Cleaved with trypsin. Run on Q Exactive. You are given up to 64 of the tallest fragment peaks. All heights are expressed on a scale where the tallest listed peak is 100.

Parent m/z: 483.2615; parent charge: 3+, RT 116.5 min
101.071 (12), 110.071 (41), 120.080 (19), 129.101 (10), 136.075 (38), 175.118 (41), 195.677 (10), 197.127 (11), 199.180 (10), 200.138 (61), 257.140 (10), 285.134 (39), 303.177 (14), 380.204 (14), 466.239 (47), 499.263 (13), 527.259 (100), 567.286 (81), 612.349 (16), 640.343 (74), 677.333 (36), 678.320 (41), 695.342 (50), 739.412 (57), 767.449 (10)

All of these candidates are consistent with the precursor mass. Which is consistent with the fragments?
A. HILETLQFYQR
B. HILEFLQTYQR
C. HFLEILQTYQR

The answer is C. The b and y ions that match come to 3 for A, 6 for B and 8 for C.

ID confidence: 99%
Fragment assignments: 101.071 is immonium Q | 110.071 is immonium H | 120.080 is immonium F | 136.075 is immonium Y | 175.118 is y1 | 257.140 is a2 | 285.134 is b2 | 303.177 is y2 | 380.204 is b3-H2O | 466.239 is y3 | 499.263 is a4 | 527.259 is b4 | 567.286 is y4 | 612.349 is a5 | 640.343 is b5 | 677.333 is y5-H2O | 678.320 is y5-NH3 | 695.342 is y5